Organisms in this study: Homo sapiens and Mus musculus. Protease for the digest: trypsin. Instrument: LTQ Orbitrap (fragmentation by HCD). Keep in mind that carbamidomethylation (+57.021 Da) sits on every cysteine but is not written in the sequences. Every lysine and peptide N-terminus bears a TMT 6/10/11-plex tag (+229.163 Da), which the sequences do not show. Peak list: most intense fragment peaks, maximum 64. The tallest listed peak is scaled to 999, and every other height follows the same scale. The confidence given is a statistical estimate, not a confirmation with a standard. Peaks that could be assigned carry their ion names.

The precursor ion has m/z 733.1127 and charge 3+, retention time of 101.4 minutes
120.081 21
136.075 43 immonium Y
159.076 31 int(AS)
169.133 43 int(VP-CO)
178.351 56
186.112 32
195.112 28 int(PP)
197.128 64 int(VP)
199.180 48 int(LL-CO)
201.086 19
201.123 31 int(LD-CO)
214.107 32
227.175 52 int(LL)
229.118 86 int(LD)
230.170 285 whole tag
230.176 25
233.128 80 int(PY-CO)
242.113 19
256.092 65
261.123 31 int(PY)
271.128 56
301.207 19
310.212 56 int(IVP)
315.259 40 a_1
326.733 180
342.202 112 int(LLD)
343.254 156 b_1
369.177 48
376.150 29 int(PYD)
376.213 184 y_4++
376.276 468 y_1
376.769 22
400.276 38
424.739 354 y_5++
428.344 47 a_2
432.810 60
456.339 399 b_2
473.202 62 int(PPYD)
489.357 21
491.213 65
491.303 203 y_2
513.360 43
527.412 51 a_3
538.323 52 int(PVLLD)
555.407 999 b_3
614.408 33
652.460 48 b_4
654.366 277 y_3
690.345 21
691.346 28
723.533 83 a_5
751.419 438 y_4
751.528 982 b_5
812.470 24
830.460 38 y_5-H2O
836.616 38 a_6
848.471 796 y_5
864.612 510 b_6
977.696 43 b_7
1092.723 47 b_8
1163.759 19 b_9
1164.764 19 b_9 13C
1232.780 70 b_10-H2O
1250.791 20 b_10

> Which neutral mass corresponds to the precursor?
Take the m/z, subtract 1.00728, multiply what remains by 3, and you get 2196.316 Da.

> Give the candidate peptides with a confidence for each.
LIVPVLLDASVPPYDK, 0.99

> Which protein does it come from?
Syntaxin-binding protein 2 (Stxbp2, Q64324, Mus musculus), residues 388 to 403.

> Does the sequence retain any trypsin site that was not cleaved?
Zero.

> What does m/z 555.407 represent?
Peak at m/z 555.407, assigned b_3: the first 3 residues (LIV), charge 1+.